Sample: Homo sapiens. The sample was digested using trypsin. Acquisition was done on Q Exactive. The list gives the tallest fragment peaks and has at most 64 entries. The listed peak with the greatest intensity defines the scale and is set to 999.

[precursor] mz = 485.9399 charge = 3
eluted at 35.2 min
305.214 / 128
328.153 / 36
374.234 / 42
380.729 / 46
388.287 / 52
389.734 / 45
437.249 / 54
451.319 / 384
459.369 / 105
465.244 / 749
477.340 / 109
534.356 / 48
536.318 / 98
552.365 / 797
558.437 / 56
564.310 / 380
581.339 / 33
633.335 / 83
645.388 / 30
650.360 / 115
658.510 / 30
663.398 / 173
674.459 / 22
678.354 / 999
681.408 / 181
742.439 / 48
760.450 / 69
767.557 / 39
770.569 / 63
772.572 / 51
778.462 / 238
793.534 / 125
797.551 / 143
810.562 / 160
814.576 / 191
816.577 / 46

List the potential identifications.
[TMTpro]-C[Carbamidomethyl]VNPETK[TMTpro] (confidence 99%)

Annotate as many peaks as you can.
305.214 tag ion | 380.729 y_4-H2O^2 | 389.734 y_4^2 | 437.249 a_1 | 451.319 y_1 | 465.244 b_1 | 534.356 y_2-H2O | 536.318 a_2 | 552.365 y_2 | 564.310 b_2 | 650.360 a_3 | 663.398 y_3-H2O | 678.354 b_3 | 681.408 y_3 | 760.450 y_4-H2O | 778.462 y_4

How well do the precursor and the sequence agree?
Theoretical m/z = 485.9422, thus error = -4.8 ppm.